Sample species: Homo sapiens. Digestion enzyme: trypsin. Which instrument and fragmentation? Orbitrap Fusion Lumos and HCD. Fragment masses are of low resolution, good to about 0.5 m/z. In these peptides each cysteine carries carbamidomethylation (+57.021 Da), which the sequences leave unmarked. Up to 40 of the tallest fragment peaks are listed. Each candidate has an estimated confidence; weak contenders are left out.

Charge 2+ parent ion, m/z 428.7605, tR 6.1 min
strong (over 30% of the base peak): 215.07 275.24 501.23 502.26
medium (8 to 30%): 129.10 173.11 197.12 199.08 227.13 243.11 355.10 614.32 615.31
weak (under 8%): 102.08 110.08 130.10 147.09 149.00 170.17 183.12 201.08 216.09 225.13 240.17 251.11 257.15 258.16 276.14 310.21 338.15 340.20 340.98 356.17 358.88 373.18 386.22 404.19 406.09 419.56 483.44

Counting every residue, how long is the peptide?
Residue count: 7.

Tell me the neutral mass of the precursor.
855.506 Da, which is the difference m/z − 1.00728 multiplied by 2.

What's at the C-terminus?
K = lysine.

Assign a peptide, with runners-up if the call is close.
EIIPEKK (0.98)

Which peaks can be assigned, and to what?
147.09 = y1, 275.24 = y2, 404.19 = y3, 501.23 = y4, 251.11 = y4++, 614.32 = y5, 243.11 = b2, 129.10 = y1-H2O, 257.15 = y2-H2O, 386.22 = y3-H2O, 225.13 = b2-H2O, 338.15 = b3-H2O, 102.08 = a1, 215.07 = a2, 502.26 = y4 13C, 615.31 = y5 13C

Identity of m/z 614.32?
The signal at m/z 614.32 corresponds to y5, namely the last 5 residues (IPEKK), charge 1+.

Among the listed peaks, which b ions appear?
b2.